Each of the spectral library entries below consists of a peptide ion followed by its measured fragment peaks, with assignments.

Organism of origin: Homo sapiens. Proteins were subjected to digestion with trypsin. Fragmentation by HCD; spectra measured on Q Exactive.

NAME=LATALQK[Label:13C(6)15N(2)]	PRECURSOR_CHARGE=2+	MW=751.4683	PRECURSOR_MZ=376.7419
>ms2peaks
730.413 <6>
696.934 <7>
639.389 <53> <y_6>
639.292 <23>
622.377 <9>
621.383 <26> <y_6-H2O>
578.339 <8>
575.295 <41>
568.356 <84> <y_5>
554.303 <11>
542.240 <36>
483.147 <5>
478.242 <34>
467.313 <11> <y_4>
396.271 <33> <y_3>
394.254 <6>
379.175 <22>
367.736 <6> <p-H2O++>
367.680 <5>
359.067 <7>
358.069 <8>
320.150 <73>
315.177 <16>
313.685 <7>
313.188 <5> <ALQ internal>
306.166 <10>
298.922 <45>
288.151 <23>
288.007 <6>
286.177 <14> <b_3>
283.186 <35> <y_2>
280.910 <24>
266.158 <27> <y_2-NH3>
265.176 <21> <y_2-H2O>
261.127 <8>
248.147 <11>
247.165 <7>
244.130 <7> <ATA internal>
242.151 <20>
233.129 <20>
226.119 <20> <ATA-H2O internal>
225.123 <6>
220.998 <4>
211.145 <6>
201.089 <5>
197.130 <7>
185.129 <40> <b_2>
183.150 <10>
181.139 <12>
175.119 <13>
173.092 <36>
172.625 <5>
171.138 <11>
170.741 <6>
169.134 <7>
159.468 <5>
159.065 <5>
157.147 <6>
157.134 <100> <a_2>
155.128 <19> <y_1>
155.082 <15>
149.024 <6>
147.113 <8>
145.098 <9>
137.117 <17> <y_1-H2O>
137.104 <11>
136.076 <18>
131.117 <5>
129.103 <5>
128.336 <5>
120.081 <7>
119.196 <4>
110.072 <8>
101.072 <22> <imm Q>
101.004 <9>
$$$$
Confidence: 99%

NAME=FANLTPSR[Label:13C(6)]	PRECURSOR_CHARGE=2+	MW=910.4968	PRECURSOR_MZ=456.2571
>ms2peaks
891.508 <5>
799.465 <7>
775.402 <3>
764.438 <15> <y_7>
747.401 <6>
728.336 <5>
726.430 <11>
711.394 <5>
693.401 <41> <y_6>
686.383 <22>
680.373 <5>
678.343 <3>
676.370 <7> <y_6-NH3>
669.347 <3>
668.372 <3>
664.333 <8>
650.360 <3>
629.371 <9>
612.363 <2>
600.304 <3>
579.357 <16> <y_5>
572.341 <20>
537.346 <3>
515.332 <4>
475.286 <5>
466.272 <21> <y_4>
449.851 <3>
449.243 <3> <y_4-NH3>
447.725 <6>
434.719 <5>
422.246 <5>
412.710 <3>
394.211 <5>
388.259 <4>
384.334 <3>
365.225 <23> <y_3>
365.186 <3>
363.718 <15>
357.659 <3>
355.199 <3>
348.198 <6> <y_3-NH3>
339.678 <4>
333.156 <8> <b_3>
317.703 <14>
299.133 <2>
286.676 <3>
281.124 <3>
275.172 <5>
258.146 <2>
228.135 <8> <NL internal>
227.176 <14>
219.114 <12> <b_2>
212.150 <3>
212.103 <7>
207.112 <3>
203.121 <5>
201.124 <4>
200.140 <6> <NL-CO internal>
199.181 <35>
191.119 <26> <a_2>
188.347 <2>
186.088 <4> <AN internal>
185.129 <4>
185.092 <2> <PS internal>
183.113 <5>
181.140 <11> <y_1>
175.119 <6>
173.129 <13>
167.082 <3> <PS-H2O internal>
157.134 <16>
155.128 <4>
155.082 <3>
147.113 <3>
143.118 <4>
137.117 <3>
136.076 <3>
129.103 <3>
127.087 <3>
120.081 <100> <imm F>
117.104 <2>
104.054 <3>
102.056 <3>
101.072 <4>
$$$$
Confidence: 99%

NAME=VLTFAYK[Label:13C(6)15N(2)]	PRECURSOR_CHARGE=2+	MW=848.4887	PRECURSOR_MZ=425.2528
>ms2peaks
807.390 <13>
732.402 <12>
637.345 <67> <y_5>
536.296 <21> <y_4>
479.603 <11>
389.229 <30> <y_3>
320.161 <26> <TFA internal>
318.192 <34> <y_2>
249.125 <30> <TF internal>
221.129 <21> <TF-CO internal>
213.160 <25> <b_2>
185.166 <100> <a_2>
155.128 <25> <y_1>
147.999 <11>
137.118 <14> <y_1-H2O>
137.104 <14>
120.081 <22> <imm F>
118.313 <10>
113.853 <12>
111.981 <12>
$$$$
Confidence: 99%

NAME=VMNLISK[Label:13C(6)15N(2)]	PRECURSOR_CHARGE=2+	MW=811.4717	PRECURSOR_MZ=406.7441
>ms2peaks
766.789 <2>
713.411 <52> <y_6>
713.289 <3>
700.429 <5>
698.332 <3>
696.379 <4> <y_6-NH3>
634.335 <3>
601.368 <6>
593.335 <3>
589.353 <31>
584.331 <3>
582.371 <56> <y_5>
572.324 <4>
571.337 <3>
565.344 <9> <y_5-NH3>
533.285 <2>
512.335 <3>
502.321 <18>
500.146 <3>
478.312 <3>
472.260 <5> <MNLI internal>
468.331 <11> <y_4>
431.284 <33>
428.253 <3> <NLIS internal>
425.716 <2>
414.255 <3>
398.233 <5> <p-NH3++>
392.934 <2>
383.196 <4>
365.183 <9>
359.175 <43> <MNL internal>
355.243 <31> <y_3>
355.201 <5>
345.160 <7> <b_3>
342.181 <4>
341.219 <17> <NLI internal>
337.187 <8>
329.778 <3>
324.193 <3>
318.198 <39>
314.154 <3>
313.225 <3>
312.156 <19>
310.176 <4>
301.173 <4>
301.060 <3>
295.180 <13>
294.145 <6>
286.170 <5>
282.182 <3>
268.211 <4>
251.664 <11>
251.151 <3>
246.091 <30>
244.167 <3>
242.160 <49> <y_2>
231.116 <11> <b_2>
231.063 <4>
229.094 <4>
228.135 <40>
225.124 <9>
224.150 <6> <y_2-H2O>
223.064 <5>
216.144 <11>
215.140 <3>
203.122 <81> <a_2>
203.103 <5>
203.086 <3>
203.066 <4>
201.124 <5>
200.140 <33>
199.181 <3>
197.129 <30>
187.145 <5>
185.165 <7>
185.056 <5>
183.114 <6>
181.139 <26>
159.603 <3>
159.077 <7>
158.100 <4>
157.135 <4>
157.084 <23>
155.128 <13> <y_1>
155.118 <100>
147.113 <10>
147.103 <3>
143.118 <3>
141.102 <3>
141.067 <3>
137.117 <18> <y_1-H2O>
137.104 <10>
131.082 <10>
130.087 <5>
129.102 <5>
129.066 <4>
120.081 <6>
110.097 <7>
110.072 <11>
104.053 <21> <imm M>
$$$$
Confidence: 99%